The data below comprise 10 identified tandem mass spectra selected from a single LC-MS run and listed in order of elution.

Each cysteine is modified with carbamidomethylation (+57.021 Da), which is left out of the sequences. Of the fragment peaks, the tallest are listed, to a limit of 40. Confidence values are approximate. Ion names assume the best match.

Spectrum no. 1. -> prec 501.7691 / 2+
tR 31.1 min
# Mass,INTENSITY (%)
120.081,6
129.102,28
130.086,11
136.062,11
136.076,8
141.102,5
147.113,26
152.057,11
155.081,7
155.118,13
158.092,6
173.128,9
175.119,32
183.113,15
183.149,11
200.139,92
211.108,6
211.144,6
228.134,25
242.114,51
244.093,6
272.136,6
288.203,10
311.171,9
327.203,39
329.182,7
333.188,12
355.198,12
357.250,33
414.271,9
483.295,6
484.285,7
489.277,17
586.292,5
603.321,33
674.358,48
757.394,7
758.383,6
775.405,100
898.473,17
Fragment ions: {"158.09": "y1-NH3", "175.12": "y1", "200.14": "a2", "211.11": "b2-NH3", "228.13": "b2", "311.17": "b3-H2O", "329.18": "b3", "333.19": "y3", "489.28": "y5", "586.29": "y6-NH3", "603.32": "y6", "674.36": "y7", "757.39": "y8-H2O", "758.38": "y8-NH3", "775.41": "y8"}
Candidate: NLTANGVASR - 99%

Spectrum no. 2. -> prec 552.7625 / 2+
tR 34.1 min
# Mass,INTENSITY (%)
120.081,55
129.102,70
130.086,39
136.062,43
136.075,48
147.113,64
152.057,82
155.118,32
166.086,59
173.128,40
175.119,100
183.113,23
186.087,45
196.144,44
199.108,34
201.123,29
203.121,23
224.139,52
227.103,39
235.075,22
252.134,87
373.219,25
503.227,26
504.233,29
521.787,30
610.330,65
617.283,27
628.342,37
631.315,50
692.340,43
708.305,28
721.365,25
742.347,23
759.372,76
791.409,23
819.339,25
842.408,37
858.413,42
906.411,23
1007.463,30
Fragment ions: {"129.10": "y1-H2O", "130.09": "y1-NH3", "147.11": "y1", "183.11": "b2-CH4SO", "503.23": "y8^2+", "858.41": "y7"}
Candidate: VM(+15.99)MNLSHEK - 85%

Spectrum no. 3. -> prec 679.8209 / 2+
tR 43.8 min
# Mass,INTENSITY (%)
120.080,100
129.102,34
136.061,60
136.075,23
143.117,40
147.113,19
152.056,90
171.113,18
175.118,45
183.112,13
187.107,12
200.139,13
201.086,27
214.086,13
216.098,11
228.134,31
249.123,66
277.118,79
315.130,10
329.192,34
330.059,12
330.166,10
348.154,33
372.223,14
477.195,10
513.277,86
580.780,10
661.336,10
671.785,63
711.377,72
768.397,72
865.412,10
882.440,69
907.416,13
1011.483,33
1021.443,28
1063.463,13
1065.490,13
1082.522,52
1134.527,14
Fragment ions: {"120.08": "immonium F", "175.12": "y1", "201.09": "internal-EA", "249.12": "a2", "277.12": "b2", "315.13": "internal-AEN", "329.19": "y3", "348.15": "b3", "477.20": "b4", "513.28": "y5", "711.38": "y7", "768.40": "y8", "865.41": "y9-NH3", "882.44": "y9", "1011.48": "y10", "1065.49": "y11-NH3", "1082.52": "y11"}
Candidate: FEAENGPTPSPGR - 99%

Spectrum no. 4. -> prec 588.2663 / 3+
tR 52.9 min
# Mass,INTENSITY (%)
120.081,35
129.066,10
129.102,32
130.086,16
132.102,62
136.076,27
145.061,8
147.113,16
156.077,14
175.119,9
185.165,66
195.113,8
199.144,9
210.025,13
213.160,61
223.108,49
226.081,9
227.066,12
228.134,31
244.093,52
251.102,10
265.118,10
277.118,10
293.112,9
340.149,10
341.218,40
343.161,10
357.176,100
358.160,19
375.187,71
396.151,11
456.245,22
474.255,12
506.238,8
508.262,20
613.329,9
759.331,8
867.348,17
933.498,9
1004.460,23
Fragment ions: {"129.10": "y1-H2O", "130.09": "y1-NH3", "136.08": "immonium Y", "147.11": "y1", "223.11": "a2", "251.10": "b2", "506.24": "y5", "759.33": "b6", "1004.46": "y9"}
Candidate: SYEEHIPYTHMNGGK - 90%

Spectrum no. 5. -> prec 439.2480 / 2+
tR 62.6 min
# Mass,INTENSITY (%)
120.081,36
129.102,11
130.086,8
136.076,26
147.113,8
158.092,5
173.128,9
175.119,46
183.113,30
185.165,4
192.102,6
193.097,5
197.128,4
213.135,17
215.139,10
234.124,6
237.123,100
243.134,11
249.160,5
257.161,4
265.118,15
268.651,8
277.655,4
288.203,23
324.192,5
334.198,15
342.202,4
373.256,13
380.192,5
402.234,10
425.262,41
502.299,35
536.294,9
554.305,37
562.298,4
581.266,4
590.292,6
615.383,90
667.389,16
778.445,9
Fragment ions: {"158.09": "y1-NH3", "175.12": "y1", "183.11": "a2", "193.10": "b2-H2O", "268.65": "y4-H2O^2+", "277.66": "y4^2+", "288.20": "y2", "324.19": "b3", "334.20": "y5^2+", "342.20": "internal-VLE", "380.19": "internal-LEH", "425.26": "y3", "536.29": "y4-H2O", "554.31": "y4", "562.30": "a5", "590.29": "b5", "667.39": "y5"}
Candidate: (-17.03)-QVLEHIR - 99%

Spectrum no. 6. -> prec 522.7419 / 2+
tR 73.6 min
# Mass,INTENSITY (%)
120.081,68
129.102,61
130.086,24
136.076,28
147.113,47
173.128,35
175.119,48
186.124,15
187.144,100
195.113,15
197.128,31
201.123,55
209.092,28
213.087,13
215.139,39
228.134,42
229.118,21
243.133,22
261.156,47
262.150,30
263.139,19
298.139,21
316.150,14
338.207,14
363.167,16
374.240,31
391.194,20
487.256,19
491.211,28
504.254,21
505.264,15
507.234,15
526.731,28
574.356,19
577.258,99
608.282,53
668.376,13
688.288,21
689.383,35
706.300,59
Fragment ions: {"175.12": "y1", "209.09": "b2", "507.23": "y4", "608.28": "y5"}
Candidate: (-17.03)-QPDITNSMR - 90%

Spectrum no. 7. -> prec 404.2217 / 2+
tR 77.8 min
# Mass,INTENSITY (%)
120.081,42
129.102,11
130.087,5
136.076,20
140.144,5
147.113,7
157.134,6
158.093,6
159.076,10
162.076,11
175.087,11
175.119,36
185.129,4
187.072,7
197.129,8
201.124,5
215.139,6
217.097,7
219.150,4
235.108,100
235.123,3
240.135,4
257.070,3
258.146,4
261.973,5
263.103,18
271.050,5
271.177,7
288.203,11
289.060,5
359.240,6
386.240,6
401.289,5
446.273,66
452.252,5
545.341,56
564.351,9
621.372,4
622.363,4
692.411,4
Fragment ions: {"120.08": "immonium F", "157.13": "internal-AL-CO", "158.09": "y1-NH3", "159.08": "internal-SA", "175.12": "y1", "185.13": "internal-AL", "235.11": "a2", "240.14": "internal-VSA-H2O", "258.15": "internal-VSA", "263.10": "b2", "271.18": "y2-NH3", "288.20": "y2", "359.24": "y3", "446.27": "y4", "545.34": "y5", "692.41": "y6"}
Candidate: DFVSALR - 99%

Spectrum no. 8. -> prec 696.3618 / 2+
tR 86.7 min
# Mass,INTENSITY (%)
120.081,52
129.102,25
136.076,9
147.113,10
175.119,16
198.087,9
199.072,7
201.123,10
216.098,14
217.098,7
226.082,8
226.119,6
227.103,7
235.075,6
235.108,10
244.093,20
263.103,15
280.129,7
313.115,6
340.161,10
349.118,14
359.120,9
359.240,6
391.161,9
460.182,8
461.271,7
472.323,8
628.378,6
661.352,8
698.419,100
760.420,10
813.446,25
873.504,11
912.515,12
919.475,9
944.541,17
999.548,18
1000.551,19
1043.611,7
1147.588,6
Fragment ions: {"129.10": "y1-H2O", "147.11": "y1", "349.12": "b3", "661.35": "y6", "760.42": "y7", "873.50": "y8", "944.54": "y9", "1043.61": "y10"}
Candidate: NSM(+15.99)VALVENLASK - 90%
Likely interfering peptide: NEDLTDELSLNK/2 at m/z 695.84, with b2 244.09, b3 359.12, y4 461.27, y8 919.48, y10 1147.59

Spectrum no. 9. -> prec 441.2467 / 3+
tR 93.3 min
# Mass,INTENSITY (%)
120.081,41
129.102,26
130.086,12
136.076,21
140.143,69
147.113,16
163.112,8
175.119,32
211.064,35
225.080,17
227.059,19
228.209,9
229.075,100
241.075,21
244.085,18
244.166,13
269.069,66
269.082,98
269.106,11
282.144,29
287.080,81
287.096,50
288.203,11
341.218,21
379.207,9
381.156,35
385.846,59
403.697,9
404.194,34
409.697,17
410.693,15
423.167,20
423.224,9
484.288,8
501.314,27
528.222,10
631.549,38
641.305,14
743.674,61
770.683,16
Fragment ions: {"120.08": "immonium F", "129.10": "y1-H2O", "130.09": "y1-NH3", "147.11": "y1", "244.17": "y2", "341.22": "y3", "528.22": "b4", "641.31": "b5"}
Candidate: DFHQLLLNPPK - 90%

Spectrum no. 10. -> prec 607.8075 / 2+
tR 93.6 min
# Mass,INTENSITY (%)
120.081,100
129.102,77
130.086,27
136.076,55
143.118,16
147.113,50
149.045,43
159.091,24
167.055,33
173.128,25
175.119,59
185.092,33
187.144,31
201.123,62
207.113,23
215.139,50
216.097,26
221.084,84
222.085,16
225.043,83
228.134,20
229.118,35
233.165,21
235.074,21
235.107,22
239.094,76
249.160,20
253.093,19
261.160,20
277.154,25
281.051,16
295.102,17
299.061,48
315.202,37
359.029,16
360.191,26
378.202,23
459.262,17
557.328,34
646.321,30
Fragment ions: {"129.10": "y1-H2O", "130.09": "y1-NH3", "147.11": "y1", "185.09": "b2", "201.12": "y2-NH3", "557.33": "y5"}
Candidate: (+42.01)-AAVQMDPELAK - 90%

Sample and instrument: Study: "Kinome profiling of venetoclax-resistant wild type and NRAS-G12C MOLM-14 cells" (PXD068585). The biological source of the sample is Homo sapiens. Sample conditions: strain: MOLM-14; material: cells; genotype: NRAS G12C; extract: multiplexed kinase inhibitor bead enrichment. Enzymatic digestion was performed using trypsin. The mass spectrometer used was Q Exactive HF, with HCD as the fragmentation method.